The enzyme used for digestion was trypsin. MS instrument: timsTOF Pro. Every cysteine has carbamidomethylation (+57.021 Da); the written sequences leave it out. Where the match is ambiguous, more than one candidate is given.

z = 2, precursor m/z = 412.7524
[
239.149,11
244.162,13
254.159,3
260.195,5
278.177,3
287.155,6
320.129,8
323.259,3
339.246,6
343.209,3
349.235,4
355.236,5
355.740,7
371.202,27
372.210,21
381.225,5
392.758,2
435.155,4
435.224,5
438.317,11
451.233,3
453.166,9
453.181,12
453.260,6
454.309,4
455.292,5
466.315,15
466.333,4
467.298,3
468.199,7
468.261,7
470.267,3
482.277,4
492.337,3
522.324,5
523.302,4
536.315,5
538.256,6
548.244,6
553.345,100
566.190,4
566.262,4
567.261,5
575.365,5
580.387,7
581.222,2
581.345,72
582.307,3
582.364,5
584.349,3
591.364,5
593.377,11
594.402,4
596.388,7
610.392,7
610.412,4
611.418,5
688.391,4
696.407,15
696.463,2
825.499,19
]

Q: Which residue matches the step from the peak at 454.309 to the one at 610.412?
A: The gap is 156.103, which matches arginine (R), residue mass 156.101.

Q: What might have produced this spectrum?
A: DVRPLPK (98%)

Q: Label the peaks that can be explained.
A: y2 (244.162), a3 (343.209), y6++ (355.236), b3 (371.202), b4-NH3 (451.233), y4 (454.309), internal VRPL (466.315), b4 (468.261), b5 (581.345), y5-NH3 (593.377), y5 (610.412)

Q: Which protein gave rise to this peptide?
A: Lipoprotein (CCNA_03961, A0A0H3IZE7), residues 65 to 71.